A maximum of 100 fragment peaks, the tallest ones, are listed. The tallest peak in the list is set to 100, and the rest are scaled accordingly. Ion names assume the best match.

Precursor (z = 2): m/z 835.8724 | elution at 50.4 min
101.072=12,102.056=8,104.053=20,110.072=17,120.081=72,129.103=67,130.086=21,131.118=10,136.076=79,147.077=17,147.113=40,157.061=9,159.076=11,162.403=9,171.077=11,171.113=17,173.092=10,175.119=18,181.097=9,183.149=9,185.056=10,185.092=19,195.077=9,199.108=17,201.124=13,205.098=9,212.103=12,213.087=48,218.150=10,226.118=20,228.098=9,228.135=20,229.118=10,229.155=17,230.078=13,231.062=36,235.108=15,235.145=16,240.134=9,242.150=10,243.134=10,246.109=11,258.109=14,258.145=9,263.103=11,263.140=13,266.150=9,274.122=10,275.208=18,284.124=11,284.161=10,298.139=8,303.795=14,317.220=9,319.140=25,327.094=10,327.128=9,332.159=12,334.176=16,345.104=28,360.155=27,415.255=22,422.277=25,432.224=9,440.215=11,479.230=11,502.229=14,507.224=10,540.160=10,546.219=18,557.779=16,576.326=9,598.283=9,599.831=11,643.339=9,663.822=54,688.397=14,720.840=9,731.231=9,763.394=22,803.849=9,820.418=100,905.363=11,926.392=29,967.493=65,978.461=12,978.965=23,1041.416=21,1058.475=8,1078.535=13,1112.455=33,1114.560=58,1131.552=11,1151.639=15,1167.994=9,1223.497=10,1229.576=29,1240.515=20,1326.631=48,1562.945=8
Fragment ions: {"y1": 147.11, "y2": 275.21, "y3": 422.28, "y6": 763.39, "y7": 820.42, "y8": 967.49, "y9": 1114.56, "y9^2+": 557.78, "y10": 1229.58, "y11": 1326.63, "y11^2+": 663.82, "y12^2+": 720.84, "b2": 231.06, "b3": 345.10, "y1-18": 129.10, "y1-17": 130.09, "b3-18": 327.09, "b5-17": 540.16, "internal GPE": 284.12, "internal DNP": 327.13, "internal PDF": 360.16, "internal PDFF": 507.22, "Imm-E": 102.06, "Imm-F": 120.08}
Ranked matches:
- DDNPDFFGPEDFKK (confidence 99%)
Modifications: none | Share of listed intensity explained: 42% | Bond coverage: 10 of 13 | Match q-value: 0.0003 | From protein: Nucleobindin-2-like (LOC116300255, A0A6P8IEY0) | Location: 128-141 | Cleavage: one end was not made by the enzyme

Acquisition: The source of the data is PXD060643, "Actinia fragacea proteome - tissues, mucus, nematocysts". Source species: Actinia fragacea. Sample conditions: extract: SDT buffer protein extract, trypsin digest. The proteins underwent trypsin digestion. How were the spectra acquired? On Q Exactive HF, using HCD.